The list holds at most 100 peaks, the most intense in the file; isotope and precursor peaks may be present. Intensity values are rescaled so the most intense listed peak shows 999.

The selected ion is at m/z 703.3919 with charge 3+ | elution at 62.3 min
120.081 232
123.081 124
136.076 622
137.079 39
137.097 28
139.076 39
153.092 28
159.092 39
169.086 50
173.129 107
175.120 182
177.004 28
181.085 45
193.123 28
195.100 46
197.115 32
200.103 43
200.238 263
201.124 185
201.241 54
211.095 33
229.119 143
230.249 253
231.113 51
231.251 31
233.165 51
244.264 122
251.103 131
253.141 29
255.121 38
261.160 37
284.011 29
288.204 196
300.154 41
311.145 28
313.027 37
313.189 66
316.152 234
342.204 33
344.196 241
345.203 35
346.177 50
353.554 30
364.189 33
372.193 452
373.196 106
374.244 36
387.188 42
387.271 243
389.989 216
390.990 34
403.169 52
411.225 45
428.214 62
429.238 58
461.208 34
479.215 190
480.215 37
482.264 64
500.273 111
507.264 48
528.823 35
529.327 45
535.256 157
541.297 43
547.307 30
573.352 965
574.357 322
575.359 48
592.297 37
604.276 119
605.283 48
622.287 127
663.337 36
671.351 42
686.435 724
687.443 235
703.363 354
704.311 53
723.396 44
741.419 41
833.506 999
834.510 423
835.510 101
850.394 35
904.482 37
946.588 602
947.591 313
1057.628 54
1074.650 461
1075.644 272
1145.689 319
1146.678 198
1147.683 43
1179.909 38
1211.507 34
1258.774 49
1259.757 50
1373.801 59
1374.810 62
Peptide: (pyro)-QFIYSLDLAQLFIWVLR
Probability correct: 0.99
PTMs: cyclisation to pyroglutamate on the N-terminus | Protein match: GDP-L-fucose synthase (GFUS, Q13630) | Position in protein: 216-232 | Organism: Homo sapiens | Measured neutral mass: 2107.154 Da | Order taken from the database: Q1-I3
Ion assignments:
m/z 120.081: imm. F
m/z 136.076: imm. Y
m/z 137.079: imm. Y isotope
m/z 159.092: imm. W
m/z 173.129: internal SL-CO
m/z 175.120: y1+
m/z 200.103: internal AQ
m/z 201.124: internal SL
m/z 229.119: internal LD
m/z 231.113: a2+
m/z 233.165: internal FI-CO
m/z 251.103: internal YS
m/z 261.160: internal FI
m/z 288.204: y2+
m/z 300.154: internal DLA
m/z 313.189: internal LAQ
m/z 316.152: internal SLD
m/z 342.204: internal LDL
m/z 344.196: a3+
m/z 346.177: internal IYS-H2O
m/z 364.189: internal IYS
m/z 372.193: b3+
m/z 373.196: b3+ isotope
m/z 374.244: internal LFI
m/z 387.271: y3+
m/z 428.214: internal DLAQ
m/z 429.238: internal SLDL
m/z 479.215: internal YSLD
m/z 480.215: internal YSLD isotope
m/z 507.264: a4+
m/z 535.256: b4+
m/z 573.352: y4+
m/z 574.357: y4+ isotope
m/z 575.359: y4+ 2nd isotope
m/z 604.276: b5-H2O+
m/z 605.283: b5-H2O+ isotope
m/z 622.287: b5+
m/z 686.435: y5+
m/z 687.443: y5+ isotope
m/z 833.506: y6+
m/z 834.510: y6+ isotope
m/z 835.510: y6+ 2nd isotope
m/z 850.394: b7+
m/z 946.588: y7+
m/z 947.591: y7+ isotope
m/z 1057.628: y8-NH3+
m/z 1074.650: y8+
m/z 1075.644: y8+ isotope
m/z 1145.689: y9+
m/z 1258.774: y10+
m/z 1373.801: y11+
m/z 1374.810: y11+ isotope

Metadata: Material from Homo sapiens was analysed. Peptides were produced with trypsin as the protease. Method used for fragmentation: HCD.